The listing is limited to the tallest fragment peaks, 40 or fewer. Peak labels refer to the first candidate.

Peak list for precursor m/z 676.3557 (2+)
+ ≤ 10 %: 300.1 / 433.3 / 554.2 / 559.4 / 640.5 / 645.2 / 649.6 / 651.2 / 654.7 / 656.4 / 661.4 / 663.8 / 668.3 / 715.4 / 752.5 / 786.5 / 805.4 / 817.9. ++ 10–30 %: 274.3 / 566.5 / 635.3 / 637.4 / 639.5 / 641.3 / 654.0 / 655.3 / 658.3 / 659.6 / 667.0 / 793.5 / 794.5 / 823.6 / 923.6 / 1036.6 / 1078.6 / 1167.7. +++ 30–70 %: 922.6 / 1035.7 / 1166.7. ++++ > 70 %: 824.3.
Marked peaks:
  274.3 y2
  566.5 y4
  637.4 y5
  793.5 y7
  922.6 y8
  1035.7 y9
  1166.7 y10
  559.4 b4
  715.4 b6
  786.5 b7
  1078.6 b9
  300.1 b2-17
  794.5 y7 iso1
  923.6 y8 iso1
  1036.6 y9 iso1
  1167.7 y10 iso1
Likeliest peptide: K[Carbamidomethyl]MIEGVAYEVR
Match probability: 0.55
Runners-up: [Carbamidomethyl]-KMIEGVAYEVR, 0.25
These differ only in where the modification sits.
From protein: Myosin-binding protein C, slow-type (Mybpc1, A0A571BEN1); Protein's organism: Mus musculus; Measured neutral mass: 1350.697 Da

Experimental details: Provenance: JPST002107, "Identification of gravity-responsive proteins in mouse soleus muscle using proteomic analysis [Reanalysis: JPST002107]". Source organism: Mus musculus. Sample details: strain: C57BL/6J; material: soleus muscle; treatment: hypergravity. Protein digestion was performed with trypsin. Instrument of acquisition: LTQ Orbitrap Elite. Fragment masses are of low resolution, good to about 0.5 m/z.